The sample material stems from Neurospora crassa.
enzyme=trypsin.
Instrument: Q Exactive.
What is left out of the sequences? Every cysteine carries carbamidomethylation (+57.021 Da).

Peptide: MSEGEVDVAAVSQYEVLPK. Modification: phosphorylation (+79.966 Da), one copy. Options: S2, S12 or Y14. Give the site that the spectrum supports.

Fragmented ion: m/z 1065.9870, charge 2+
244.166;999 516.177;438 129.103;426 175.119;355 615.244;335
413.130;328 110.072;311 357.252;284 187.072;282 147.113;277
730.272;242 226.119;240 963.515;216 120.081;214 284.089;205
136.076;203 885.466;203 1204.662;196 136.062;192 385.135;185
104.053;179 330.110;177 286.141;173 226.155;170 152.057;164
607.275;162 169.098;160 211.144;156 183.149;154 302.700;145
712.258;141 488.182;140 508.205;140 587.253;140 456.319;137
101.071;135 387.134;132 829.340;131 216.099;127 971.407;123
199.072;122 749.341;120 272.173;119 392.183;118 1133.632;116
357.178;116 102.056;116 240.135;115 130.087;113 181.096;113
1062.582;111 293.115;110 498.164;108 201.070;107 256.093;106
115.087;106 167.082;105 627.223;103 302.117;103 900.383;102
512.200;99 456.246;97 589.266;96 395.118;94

A modification at S2 accounts for y8 at 963.515, y10 at 1133.632 and y11 at 1204.662, whereas one at S12 does not. The ions y8 at 963.515, y10 at 1133.632 and y11 at 1204.662 fit S2 and not Y14. The site turns out to be S2: MS(+79.97)EGEVDVAAVSQYEVLPK.

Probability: 0.99
Matched peaks: 147.113 -> y1, 244.166 -> y2, 357.252 -> y3, 456.319 -> y4, 963.515 -> y8, 1062.582 -> y9, 1133.632 -> y10, 1204.662 -> y11, 129.103 -> y1-18, 130.087 -> y1-17, 226.155 -> y2-18, 201.070 -> b2-98, 330.110 -> b3-98, 387.134 -> b4-98, 516.177 -> b5-98, 615.244 -> b6-98, 730.272 -> b7-98, 829.340 -> b8-98, 900.383 -> b9-98, 971.407 -> b10-98, 286.141 -> int. GEV, 357.178 -> int. DVAA, 392.183 -> int. YEV, 508.205 -> int. SQYE, 101.071 -> imm Q, 102.056 -> imm E, 104.053 -> imm M, 136.076 -> imm Y